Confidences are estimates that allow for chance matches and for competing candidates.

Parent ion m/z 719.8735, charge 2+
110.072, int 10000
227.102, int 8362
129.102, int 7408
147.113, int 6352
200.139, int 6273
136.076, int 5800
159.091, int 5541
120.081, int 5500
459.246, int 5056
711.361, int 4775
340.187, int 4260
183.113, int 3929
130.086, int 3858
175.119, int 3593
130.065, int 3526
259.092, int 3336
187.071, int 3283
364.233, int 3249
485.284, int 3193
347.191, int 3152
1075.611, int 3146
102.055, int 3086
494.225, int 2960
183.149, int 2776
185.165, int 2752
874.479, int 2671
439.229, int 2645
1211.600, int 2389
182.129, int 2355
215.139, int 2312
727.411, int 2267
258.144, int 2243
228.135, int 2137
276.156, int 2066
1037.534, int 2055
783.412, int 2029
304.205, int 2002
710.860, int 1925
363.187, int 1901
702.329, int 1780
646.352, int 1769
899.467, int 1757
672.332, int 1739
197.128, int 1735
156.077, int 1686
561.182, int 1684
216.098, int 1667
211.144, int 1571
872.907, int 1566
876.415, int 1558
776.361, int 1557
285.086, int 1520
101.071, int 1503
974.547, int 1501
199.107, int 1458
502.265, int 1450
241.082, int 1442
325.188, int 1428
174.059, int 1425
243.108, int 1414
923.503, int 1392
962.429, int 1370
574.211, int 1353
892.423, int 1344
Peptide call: QVGELEHWIAEK, probability 99%
PTMs: none | Elemental formula: C65H99N17O20 | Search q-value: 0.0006 | Source protein: Spectrin beta chain, non-erythrocytic 4 isoform sigma5 (SPTBN4, U3F468) | Organism: Callithrix jacchus | Neutral mass: 1437.732 Da | Order not fixed by the main ion series: Q1-V2, G3-E6, W8-I9
Fragment annotation: 101.071 [a1], 102.055 [immonium E], 110.072 [immonium H], 129.102 [y1-H2O], 130.086 [y1-NH3], 147.113 [y1], 159.091 [immonium W], 200.139 [a2], 228.135 [b2], 258.144 [y2-H2O], 276.156 [y2], 347.191 [y3], 646.352 [y5], 710.860 [parent-H2O++], 711.361 [parent-NH3++], 776.361 [b7-NH3], 783.412 [y6], 962.429 [b8-NH3], 1211.600 [y10]

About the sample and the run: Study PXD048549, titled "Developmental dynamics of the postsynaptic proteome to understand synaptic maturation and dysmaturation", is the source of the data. The study covers Callithrix jacchus and Mus musculus. Sample conditions: health: normal; time: adult; extract: postsynaptic density fraction. The digestion used trypsin. Spectra from Q Exactive HF-X, fragmentation method HCD.